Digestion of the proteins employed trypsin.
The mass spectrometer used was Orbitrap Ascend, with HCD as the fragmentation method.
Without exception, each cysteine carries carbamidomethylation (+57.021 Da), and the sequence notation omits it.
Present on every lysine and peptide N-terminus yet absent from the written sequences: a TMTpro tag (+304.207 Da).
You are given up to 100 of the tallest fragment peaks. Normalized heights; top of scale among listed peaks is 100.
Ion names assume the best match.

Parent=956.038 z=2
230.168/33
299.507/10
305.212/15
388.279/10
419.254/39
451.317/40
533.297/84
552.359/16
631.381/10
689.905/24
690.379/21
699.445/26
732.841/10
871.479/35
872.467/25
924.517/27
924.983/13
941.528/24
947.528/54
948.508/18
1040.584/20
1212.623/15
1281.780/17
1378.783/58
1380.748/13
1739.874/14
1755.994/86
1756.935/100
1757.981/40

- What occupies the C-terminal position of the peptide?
  The residue is lysine (K).

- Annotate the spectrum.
    451.317 y1
  552.359 y2
  871.479 y5
  1378.783 y10
  419.254 b1
  533.297 b2
  941.528 b6
  947.528 parent-NH3++
  305.212 whole tag

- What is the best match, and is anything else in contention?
  1. NNPPTLVGDFTK (99%)

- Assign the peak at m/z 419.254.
  m/z 419.254, ion b1, the first residue (N), charge 1+.

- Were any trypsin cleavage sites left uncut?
  There are none.

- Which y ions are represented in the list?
  y1, y2, y5 and y10.

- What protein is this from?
  Serine/threonine-protein kinase 26 (STK26, Q9P289, Homo sapiens), residues 234 to 245 (shared; other genes: 2).